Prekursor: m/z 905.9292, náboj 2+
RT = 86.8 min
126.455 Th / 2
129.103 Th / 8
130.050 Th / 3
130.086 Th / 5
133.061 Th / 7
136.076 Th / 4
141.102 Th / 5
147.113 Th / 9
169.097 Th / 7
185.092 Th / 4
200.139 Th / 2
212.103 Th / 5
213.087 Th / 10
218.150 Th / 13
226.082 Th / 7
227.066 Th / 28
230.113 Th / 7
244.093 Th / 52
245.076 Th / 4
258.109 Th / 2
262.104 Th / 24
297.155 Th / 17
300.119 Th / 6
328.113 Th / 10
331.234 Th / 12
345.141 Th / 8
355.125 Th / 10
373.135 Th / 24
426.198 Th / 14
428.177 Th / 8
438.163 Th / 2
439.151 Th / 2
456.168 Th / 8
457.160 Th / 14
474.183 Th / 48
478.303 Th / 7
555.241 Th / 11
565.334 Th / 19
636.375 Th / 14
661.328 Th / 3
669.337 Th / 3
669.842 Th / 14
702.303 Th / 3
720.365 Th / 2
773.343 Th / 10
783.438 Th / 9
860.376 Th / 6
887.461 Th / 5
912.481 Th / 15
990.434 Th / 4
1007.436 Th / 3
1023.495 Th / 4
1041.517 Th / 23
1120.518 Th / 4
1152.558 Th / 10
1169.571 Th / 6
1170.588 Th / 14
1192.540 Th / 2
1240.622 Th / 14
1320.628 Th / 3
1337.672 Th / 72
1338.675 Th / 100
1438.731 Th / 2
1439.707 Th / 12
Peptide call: (+42.01)-SDQTPAQEEFASFLAK (confident, 99%)
Chemical formula: C80H119N19O29
Error: +1.0 ppm
Explained intensity: 77%
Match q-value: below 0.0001
Organism: Sordaria macrospora
Order not shown by the fragments: A6-Q7
Peak labels: 129.103 y1-H2O; 130.050 b1; 130.086 y1-NH3; 141.102 int. PA-CO; 147.113 y1; 169.097 int. PA; 200.139 y2-H2O; 212.103 int. QT-H2O; 218.150 y2; 227.066 b2-H2O; 230.113 int. QT; 244.093 int. DQ; 245.076 b2; 258.109 int. QE; 297.155 int. PAQ; 331.234 y3; 345.141 a3; 355.125 b3-H2O; 373.135 b3; 426.198 int. PAQE; 456.168 b4-H2O; 457.160 b4-NH3; 474.183 b4; 478.303 y4; 555.241 int. PAQEE; 565.334 y5; 636.375 y6; 669.337 y12++; 783.438 y7; 912.481 y8; 1041.517 y9; 1152.558 y10-NH3; 1240.622 y11; 1337.672 y12; 1338.675 y12 isotope; 1438.731 y13

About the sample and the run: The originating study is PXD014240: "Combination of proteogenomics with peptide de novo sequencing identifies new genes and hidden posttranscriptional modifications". Organism: Sordaria macrospora. Conditions of this sample: strain: R19027 (wild type); genotype: wild type; genome: PRJNA391581; material: mycelium; time: 7 days; medium: BMM liquid medium; method: trypsin digestion, pH 8. Protease: trypsin.